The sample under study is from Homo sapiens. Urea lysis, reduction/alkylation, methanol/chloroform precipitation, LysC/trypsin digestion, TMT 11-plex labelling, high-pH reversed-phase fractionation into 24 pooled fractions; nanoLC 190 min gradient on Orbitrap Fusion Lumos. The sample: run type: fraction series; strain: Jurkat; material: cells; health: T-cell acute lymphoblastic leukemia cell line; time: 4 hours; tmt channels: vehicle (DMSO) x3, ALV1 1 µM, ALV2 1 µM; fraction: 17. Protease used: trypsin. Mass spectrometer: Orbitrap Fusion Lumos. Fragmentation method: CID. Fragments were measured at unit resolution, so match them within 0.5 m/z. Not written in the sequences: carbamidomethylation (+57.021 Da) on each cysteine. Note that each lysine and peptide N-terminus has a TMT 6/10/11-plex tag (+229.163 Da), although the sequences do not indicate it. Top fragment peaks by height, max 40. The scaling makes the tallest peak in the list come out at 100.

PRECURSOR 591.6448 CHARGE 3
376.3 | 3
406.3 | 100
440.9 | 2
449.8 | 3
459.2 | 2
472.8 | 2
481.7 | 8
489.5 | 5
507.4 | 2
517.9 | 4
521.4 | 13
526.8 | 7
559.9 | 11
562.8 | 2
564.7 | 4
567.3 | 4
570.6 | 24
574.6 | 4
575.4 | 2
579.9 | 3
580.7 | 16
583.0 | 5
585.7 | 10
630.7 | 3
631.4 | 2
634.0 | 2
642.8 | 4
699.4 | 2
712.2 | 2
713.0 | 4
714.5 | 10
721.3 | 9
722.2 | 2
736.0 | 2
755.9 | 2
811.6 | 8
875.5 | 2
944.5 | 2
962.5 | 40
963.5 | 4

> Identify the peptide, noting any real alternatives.
  CCGNPGSPPGALK (very strong)

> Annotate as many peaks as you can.
376.3 = y1 | 406.3 = y6^2 | 449.8 = y7^2 | 472.8 = b7-H2O^2 | 481.7 = b7^2 | 489.5 = y2 | 521.4 = b8-H2O^2 | 526.8 = y9^2 | 585.7 = parent-H2O^3 | 642.8 = b11^2 | 699.4 = b12^2 | 714.5 = y5 | 721.3 = b4 | 722.2 = b4 iso1 | 811.6 = y6 | 875.5 = b6 | 962.5 = b7 | 963.5 = b7 iso1

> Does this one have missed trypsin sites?
No, none.

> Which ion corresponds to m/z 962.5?
m/z 962.5 is labelled b7, which refers to the first 7 residues (CCGNPGS), charge 1+.

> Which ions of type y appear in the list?
y1, y2, y5, y6, y7 and y9.

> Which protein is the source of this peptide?
Serine/threonine-protein kinase Kist (UHMK1, Q8TAS1), residues 42 to 54.